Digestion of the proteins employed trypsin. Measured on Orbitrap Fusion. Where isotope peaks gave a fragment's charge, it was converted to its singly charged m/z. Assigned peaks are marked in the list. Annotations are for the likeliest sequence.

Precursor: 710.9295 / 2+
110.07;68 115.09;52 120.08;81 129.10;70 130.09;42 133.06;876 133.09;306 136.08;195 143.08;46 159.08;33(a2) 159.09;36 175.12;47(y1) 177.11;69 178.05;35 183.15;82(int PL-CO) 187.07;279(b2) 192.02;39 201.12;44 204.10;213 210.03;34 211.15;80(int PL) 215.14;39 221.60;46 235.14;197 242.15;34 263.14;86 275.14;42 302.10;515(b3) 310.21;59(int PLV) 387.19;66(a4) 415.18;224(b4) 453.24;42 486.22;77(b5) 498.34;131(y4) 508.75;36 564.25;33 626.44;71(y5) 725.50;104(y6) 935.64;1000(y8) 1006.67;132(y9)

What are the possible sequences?
DADLAPLVKPLLR [almost certain, 99%]

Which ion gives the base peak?
Assignment for m/z 935.64: y8, i.e. the last 8 residues (PLVKPLLR), charge 1+.

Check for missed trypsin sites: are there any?
None.

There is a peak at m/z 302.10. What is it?
The m/z 302.10 peak is b3, meaning the first 3 residues (DAD), charge 1+.

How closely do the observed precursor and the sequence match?
Theoretical m/z 710.9298; mass error -0.4 ppm.